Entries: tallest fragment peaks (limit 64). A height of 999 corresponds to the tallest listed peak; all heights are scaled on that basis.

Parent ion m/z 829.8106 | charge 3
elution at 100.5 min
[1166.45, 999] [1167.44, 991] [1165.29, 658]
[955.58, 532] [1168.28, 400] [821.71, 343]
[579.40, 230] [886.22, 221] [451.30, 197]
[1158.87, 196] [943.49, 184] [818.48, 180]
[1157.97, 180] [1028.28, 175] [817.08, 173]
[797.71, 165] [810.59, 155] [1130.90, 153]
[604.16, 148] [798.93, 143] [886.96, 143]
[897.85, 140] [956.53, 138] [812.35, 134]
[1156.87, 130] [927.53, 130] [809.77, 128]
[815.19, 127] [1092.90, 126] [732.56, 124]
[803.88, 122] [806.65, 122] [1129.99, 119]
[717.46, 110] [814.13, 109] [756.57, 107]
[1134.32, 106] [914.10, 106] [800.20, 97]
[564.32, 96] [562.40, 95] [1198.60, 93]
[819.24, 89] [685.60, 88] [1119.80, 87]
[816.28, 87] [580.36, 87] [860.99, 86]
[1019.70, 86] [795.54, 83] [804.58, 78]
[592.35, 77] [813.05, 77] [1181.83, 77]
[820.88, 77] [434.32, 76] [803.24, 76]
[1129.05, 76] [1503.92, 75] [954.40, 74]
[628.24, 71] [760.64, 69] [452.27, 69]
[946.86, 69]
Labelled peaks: y1 = 451.30 | y2 = 579.40 | y5^2 = 628.24 | y9^2 = 886.22 | b3 = 604.16 | b4 = 717.46 | b10^2 = 897.85 | y2-NH3 = 562.40 | y6^2 or y12^3 = 685.60 | y1 iso1 = 452.27 | y2 iso1 = 580.36
Rank 1: (tmtpro)-EAVIC(cam)LQNEK(tmtpro)DQK(tmtpro)
How sure: 0.90
Modified residues: a TMTpro tag on the N-terminus, carbamidomethylation on C5, a TMTpro tag on K10 and a TMTpro tag on K13
Chemical formula: C89[13C]21H186N22[15N]6O33S
Precursor error: +4.6 ppm
Explained intensity: 14%
Bond coverage: 6 of 12
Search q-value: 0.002
Observed mass: 2486.410 Da
Order not fixed by the main ion series: E1-V3, C5-N8, E9-K10

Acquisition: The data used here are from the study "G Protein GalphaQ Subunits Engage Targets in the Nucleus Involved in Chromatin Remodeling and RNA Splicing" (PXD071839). The sample analysed here came from Homo sapiens. Experimental condition: strain: HEK293A; material: cells; extract: streptavidin pulldown of biotinylated proteins; multiplexed conditions: Galphaq(Q209L)-TurboID, Galphaq(wild type)-TurboID, TurboID-CaaX control. Cleaved with trypsin. Spectra were acquired by CID fragmentation; the instrument was Orbitrap Fusion. The fragment scans are low resolution (about ±0.5 m/z).